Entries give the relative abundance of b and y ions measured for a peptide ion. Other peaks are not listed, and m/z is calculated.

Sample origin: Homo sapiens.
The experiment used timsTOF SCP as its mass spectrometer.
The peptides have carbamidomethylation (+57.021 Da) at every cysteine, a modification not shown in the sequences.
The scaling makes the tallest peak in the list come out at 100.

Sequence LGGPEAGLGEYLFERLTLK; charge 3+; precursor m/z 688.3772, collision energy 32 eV
525.267 42 b6
582.288 5 b7
684.880 60 y11++
695.372 21 b8
769.932 100 y13++
805.451 62 y14++
851.944 59 b16++
869.972 39 y15++
881.436 15 b10
918.499 49 y16++
947.009 51 y17++
975.520 59 y18++
1182.688 23 y9

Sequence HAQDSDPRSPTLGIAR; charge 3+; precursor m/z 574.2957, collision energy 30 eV
416.262 29 y4
452.189 23 b4
534.320 100 y10++
635.349 20 y12++
654.248 26 b6
727.446 30 y7
738.365 16 b14++
756.892 30 y14++
792.410 32 y15++

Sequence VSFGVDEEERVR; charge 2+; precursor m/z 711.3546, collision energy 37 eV
430.288 43 y3
559.331 100 y4
605.293 64 b6
817.416 66 y6
932.443 67 y7
992.421 24 b9
1088.533 84 y9
1235.601 22 y10
1247.590 11 b11

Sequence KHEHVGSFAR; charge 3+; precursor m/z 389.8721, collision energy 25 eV
387.206 50 y7++
480.257 45 y4
520.257 44 y9++
532.263 21 b4
537.278 100 y5
636.346 47 y6
773.405 33 y7
902.448 32 y8

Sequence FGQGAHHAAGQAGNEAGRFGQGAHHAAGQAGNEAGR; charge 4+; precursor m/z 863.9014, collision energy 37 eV
390.177 100 b4
598.273 36 b6
674.322 49 y7
735.332 53 b7
802.380 57 y8
806.369 58 b8
859.399 69 b18++
930.439 31 y10
1133.524 94 b12

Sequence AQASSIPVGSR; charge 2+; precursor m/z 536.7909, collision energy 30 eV
262.151 24 y2
271.140 43 b3
319.172 38 y3
358.172 34 b4
418.241 21 y4
445.204 16 b5
515.294 100 y5
628.378 39 y6
715.410 50 y7
802.442 57 y8
873.479 86 y9

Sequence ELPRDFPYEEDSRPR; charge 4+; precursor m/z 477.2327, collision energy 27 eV
243.134 22 b2
258.156 35 y4++
272.172 17 y2
380.191 23 y6++
444.712 30 y7++
515.305 29 y4
526.244 24 y8++
574.770 100 y9++
611.315 13 b5
630.332 15 y5
648.304 17 y10++
705.818 20 y11++
758.383 28 b6
759.374 18 y6
888.417 5 y7
1051.480 21 y8

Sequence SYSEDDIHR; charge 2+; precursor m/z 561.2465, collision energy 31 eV
251.103 82 b2
338.135 100 b3
425.262 85 y3
467.177 94 b4
540.289 93 y4
655.316 69 y5
784.358 35 y6
810.315 85 b7
871.390 74 y7
947.374 45 b8

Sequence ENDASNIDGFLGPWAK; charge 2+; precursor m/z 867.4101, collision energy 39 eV
404.229 49 y3
558.303 79 y5
631.232 59 b6
671.388 71 y6
744.316 80 b7
818.456 23 y7
990.504 77 y9
1103.588 98 y10
1176.517 49 b11
1217.631 100 y11

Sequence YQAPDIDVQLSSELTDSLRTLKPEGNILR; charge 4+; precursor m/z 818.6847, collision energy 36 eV
292.129 100 b2
363.166 70 b3
798.447 66 y7
913.528 71 y16++
1030.484 80 b9

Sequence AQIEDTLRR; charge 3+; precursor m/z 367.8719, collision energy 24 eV
273.180 70 y4++
330.693 52 y5++
331.220 28 y2
395.214 70 y6++
444.304 48 y3
451.756 100 y7++
515.786 32 y8++
545.352 45 y4
660.379 45 y5
771.388 22 b7
789.421 47 y6